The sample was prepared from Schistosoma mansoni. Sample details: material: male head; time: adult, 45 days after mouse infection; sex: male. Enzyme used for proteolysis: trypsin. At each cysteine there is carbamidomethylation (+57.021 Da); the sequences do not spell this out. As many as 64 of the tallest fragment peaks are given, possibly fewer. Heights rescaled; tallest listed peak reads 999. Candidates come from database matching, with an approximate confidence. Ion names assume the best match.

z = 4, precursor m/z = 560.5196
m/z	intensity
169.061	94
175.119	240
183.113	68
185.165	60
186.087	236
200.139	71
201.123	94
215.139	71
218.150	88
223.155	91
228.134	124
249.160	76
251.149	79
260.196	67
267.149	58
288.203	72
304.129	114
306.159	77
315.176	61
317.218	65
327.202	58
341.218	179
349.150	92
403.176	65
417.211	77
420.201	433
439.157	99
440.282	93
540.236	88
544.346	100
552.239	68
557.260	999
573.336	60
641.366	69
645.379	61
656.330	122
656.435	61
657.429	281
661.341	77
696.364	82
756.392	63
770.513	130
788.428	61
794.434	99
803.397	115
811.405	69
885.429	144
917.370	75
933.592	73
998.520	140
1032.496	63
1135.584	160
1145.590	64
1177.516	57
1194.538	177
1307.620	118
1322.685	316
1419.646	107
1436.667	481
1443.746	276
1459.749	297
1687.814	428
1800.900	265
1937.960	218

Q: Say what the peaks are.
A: {"175.119": "y1 +R", "306.159": "y2 +M", "420.201": "y3 +N", "557.260": "y4 +H", "656.330": "y5 +V", "803.397": "y6 +F", "1443.746": "y11", "1687.814": "y13 +DE", "1800.900": "y14 +L", "1937.960": "y15 +H", "439.157": "b4", "552.239": "b5 +L", "1194.538": "b10", "1307.620": "b11 +I", "1436.667": "b12 +E", "403.176": "y3-NH3", "540.236": "y4-NH3", "1177.516": "b10-NH3", "1419.646": "b12-NH3", "223.155": "HL-CO internal", "251.149": "HL internal"}

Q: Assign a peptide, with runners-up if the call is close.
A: N[Deamidated]GEHLDEIREIEFVHNMR
Confidence: 0.90